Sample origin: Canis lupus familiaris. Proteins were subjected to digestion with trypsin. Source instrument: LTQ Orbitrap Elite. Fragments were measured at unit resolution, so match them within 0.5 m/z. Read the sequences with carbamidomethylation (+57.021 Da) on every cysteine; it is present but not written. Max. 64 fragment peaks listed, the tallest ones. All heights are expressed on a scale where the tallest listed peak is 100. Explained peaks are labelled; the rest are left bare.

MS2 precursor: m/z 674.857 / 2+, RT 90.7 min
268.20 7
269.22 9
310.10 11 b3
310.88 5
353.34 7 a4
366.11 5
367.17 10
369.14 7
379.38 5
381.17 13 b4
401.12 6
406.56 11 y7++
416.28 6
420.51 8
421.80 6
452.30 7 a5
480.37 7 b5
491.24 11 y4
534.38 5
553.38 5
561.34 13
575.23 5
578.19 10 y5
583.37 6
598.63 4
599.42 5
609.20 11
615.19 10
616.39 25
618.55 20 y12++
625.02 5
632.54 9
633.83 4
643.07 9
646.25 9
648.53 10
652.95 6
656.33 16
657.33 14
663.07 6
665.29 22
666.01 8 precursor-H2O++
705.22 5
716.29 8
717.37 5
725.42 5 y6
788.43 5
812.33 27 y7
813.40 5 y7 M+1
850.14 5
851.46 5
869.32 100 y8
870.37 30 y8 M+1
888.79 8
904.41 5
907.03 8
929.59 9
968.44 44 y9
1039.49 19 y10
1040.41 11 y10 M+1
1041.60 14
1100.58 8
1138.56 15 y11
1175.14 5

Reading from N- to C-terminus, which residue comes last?
Arginine, R.

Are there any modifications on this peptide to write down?
Negative.

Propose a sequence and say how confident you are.
LPVAVGSFSGCVR [99%]

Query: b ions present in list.
b3, b4 and b5.